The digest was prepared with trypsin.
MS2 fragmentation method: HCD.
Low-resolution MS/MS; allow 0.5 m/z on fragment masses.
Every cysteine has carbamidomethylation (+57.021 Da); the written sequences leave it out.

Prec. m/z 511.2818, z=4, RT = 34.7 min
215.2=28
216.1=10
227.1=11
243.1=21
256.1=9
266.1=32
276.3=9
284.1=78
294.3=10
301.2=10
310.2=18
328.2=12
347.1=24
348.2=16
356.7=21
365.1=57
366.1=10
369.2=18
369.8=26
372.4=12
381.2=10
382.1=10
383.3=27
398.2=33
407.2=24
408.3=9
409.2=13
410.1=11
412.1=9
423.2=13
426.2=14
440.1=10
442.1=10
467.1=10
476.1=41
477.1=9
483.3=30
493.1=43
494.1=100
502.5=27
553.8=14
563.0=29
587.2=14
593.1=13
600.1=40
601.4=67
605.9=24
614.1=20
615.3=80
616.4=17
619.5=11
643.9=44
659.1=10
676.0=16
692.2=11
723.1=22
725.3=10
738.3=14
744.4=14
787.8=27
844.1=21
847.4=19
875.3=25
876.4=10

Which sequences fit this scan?
  ILEIEKDTRHDVVAFTR 99%

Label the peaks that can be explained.
276.3 = y2; 423.2 = y3; 494.1 = y4; 692.2 = y6; 601.4 = y10^2+; 659.1 = y11^2+; 723.1 = y12^2+; 844.1 = y14^2+; 643.9 = y16^3+; 227.1 = b2; 676.0 = b11^2+; 725.3 = b12^2+; 328.2 = a3